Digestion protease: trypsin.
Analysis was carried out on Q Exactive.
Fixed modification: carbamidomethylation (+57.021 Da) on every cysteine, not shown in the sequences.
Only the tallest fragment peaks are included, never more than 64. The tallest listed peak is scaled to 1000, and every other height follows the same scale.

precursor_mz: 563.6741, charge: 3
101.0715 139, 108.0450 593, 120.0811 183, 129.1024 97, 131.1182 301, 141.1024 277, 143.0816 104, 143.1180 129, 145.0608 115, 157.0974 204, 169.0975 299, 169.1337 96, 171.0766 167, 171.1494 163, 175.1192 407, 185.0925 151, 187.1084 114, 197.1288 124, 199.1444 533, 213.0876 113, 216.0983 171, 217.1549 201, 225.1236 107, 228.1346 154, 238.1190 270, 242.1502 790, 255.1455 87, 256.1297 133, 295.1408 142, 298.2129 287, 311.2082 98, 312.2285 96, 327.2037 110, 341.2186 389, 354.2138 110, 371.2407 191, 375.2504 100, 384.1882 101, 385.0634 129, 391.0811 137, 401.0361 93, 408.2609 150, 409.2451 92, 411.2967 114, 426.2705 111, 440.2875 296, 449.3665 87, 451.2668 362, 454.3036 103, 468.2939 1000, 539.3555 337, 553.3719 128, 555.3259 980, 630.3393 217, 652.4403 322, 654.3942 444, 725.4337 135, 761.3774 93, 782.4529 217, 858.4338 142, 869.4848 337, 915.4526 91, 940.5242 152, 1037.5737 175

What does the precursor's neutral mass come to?
That works out to 1688.000 Da: (m/z − 1.00728) × 3.

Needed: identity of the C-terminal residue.
Residue: arginine (R).

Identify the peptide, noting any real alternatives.
  IQVVVLPASGAVSPPVR [almost certain, 99%]

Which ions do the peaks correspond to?
m/z 101.0715: Q immonium
m/z 141.1024: internal PA-CO
m/z 145.0608: internal SG
m/z 157.0974: internal SP-CO
m/z 169.0975: internal PA
m/z 169.1337: internal PV-CO
m/z 171.1494: internal VV-CO
m/z 175.1192: y1
m/z 185.0925: internal SP
m/z 187.1084: internal VS
m/z 197.1288: internal PV
m/z 199.1444: internal VV
m/z 216.0983: internal ASG
m/z 225.1236: b2-NH3
m/z 228.1346: internal QV
m/z 238.1190: internal PAS-H2O
m/z 242.1502: b2
m/z 256.1297: internal PAS
m/z 298.2129: internal VVV
m/z 312.2285: internal VVL
m/z 327.2037: internal QVV
m/z 341.2186: b3
m/z 354.2138: y3-NH3
m/z 371.2407: y3
m/z 384.1882: internal PASGA
m/z 411.2967: internal VVVL
m/z 426.2705: internal QVVV
m/z 440.2875: b4
m/z 451.2668: y4-NH3
m/z 468.2939: y4
m/z 539.3555: b5
m/z 555.3259: y5
m/z 652.4403: b6
m/z 654.3942: y6
m/z 725.4337: y7
m/z 782.4529: y8
m/z 869.4848: y9
m/z 940.5242: y10
m/z 1037.5737: y11

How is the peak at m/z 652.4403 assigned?
m/z: 652.4403 | Ion: b6 | Description: the first 6 residues (IQVVVL), charge 1+

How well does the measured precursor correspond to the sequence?
The deviation from the calculated m/z of 563.6734 is +1.2 ppm.